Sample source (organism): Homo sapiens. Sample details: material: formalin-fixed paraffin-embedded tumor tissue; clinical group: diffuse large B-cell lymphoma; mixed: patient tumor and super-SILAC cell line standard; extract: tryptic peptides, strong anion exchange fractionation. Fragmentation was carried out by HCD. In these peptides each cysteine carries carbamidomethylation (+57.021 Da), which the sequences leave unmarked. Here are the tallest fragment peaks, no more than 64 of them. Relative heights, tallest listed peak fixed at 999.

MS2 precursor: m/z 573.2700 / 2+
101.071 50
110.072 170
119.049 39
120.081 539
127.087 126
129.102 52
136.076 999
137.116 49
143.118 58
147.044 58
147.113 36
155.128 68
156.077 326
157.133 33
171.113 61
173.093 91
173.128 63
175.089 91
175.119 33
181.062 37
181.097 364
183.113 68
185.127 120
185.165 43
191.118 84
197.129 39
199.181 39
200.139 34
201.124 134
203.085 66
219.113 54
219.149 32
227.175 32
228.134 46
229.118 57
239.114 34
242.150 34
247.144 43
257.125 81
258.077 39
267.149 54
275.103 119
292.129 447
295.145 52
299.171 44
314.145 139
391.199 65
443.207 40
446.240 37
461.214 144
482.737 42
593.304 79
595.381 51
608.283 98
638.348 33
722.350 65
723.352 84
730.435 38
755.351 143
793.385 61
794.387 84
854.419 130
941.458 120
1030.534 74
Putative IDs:
1. YQVFFFGTH	0.90
Molecular formula: C58H72N12O13; Matched intensity: 57%; Cleavages seen: 7 of 8
Annotated peaks: 136.076 -> imm(Y), 120.081 -> imm(F), 292.129 -> b2, 156.077 -> y1, 110.072 -> imm(H), 461.214 -> y4, 755.351 -> y6, 314.145 -> y3, 854.419 -> y7, 275.103 -> b2-NH3, 608.283 -> y5, 257.125 -> y2, 391.199 -> b3, 267.149 -> internal-FF-CO, 295.145 -> internal-FF, 101.071 -> imm(Q), 228.134 -> internal-QV, 247.144 -> internal-VF, 482.737 -> y8-H2O++, 443.207 -> y4-H2O, 200.139 -> internal-QV-CO, 239.114 -> y2-H2O, 219.149 -> internal-VF-CO